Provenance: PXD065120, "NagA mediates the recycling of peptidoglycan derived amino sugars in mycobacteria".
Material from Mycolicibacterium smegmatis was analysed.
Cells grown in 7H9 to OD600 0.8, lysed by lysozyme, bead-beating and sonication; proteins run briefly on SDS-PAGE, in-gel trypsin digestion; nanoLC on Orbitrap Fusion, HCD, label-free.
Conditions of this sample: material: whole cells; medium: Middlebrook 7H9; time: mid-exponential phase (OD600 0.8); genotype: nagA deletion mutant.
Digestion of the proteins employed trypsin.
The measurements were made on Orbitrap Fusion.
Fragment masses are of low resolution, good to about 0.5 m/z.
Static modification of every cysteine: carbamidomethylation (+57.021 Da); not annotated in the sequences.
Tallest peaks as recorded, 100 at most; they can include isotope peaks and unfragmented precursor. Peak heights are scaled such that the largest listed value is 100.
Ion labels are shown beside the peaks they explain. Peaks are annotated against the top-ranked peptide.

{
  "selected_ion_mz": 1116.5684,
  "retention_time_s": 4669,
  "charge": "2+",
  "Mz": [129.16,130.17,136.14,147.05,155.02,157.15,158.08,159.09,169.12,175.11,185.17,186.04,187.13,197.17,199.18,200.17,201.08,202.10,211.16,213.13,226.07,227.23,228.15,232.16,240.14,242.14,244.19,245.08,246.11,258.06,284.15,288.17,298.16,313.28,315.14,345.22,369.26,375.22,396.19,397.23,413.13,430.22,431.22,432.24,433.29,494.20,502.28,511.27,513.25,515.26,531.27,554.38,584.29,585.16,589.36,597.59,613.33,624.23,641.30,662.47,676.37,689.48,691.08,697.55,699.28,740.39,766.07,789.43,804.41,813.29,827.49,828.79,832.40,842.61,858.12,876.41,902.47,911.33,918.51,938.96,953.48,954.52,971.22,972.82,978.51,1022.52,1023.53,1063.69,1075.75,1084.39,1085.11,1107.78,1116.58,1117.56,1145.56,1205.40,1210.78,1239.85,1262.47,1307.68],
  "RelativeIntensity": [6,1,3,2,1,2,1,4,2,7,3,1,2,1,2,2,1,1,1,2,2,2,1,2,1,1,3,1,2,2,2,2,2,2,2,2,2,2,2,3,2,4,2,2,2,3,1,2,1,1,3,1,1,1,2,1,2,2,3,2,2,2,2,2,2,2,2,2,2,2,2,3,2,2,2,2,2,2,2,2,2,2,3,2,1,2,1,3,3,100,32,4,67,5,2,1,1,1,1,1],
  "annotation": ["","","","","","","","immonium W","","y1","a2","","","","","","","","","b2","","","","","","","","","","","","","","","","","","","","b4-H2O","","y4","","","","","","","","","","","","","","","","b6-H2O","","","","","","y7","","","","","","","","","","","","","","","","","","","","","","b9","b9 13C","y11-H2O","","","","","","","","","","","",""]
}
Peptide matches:
#1 DPDSVQWPPEVVADGPIALAR, 90%
PTMs: none
Chemical formula: C100H154N26O32
Intensity explained: 8%
Cleavages seen: 5 of 20
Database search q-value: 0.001
Precursor neutral mass: 2231.122 Da